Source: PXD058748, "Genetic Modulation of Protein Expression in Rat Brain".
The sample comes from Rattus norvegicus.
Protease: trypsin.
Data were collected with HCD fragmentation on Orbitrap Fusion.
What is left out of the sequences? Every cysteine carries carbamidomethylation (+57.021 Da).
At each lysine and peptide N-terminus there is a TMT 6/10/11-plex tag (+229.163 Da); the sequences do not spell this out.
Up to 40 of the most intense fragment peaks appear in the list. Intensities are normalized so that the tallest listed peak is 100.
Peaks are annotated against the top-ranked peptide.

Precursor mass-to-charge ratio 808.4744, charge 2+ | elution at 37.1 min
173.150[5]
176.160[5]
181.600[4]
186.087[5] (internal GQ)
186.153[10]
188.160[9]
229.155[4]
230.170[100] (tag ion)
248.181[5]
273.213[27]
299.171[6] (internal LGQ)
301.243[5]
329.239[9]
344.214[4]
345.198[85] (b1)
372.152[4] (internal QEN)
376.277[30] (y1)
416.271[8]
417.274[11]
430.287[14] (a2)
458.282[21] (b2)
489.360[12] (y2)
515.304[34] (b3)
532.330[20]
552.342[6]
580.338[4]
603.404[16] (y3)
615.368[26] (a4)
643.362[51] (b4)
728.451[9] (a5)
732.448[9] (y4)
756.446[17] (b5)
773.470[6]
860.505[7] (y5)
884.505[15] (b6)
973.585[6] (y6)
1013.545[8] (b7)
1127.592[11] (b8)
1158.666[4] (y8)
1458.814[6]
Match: DLGQLQENLK
Estimated confidence: firm
PTMs: only the fixed ones; Intensity explained: 77%; Bond coverage: 9 of 9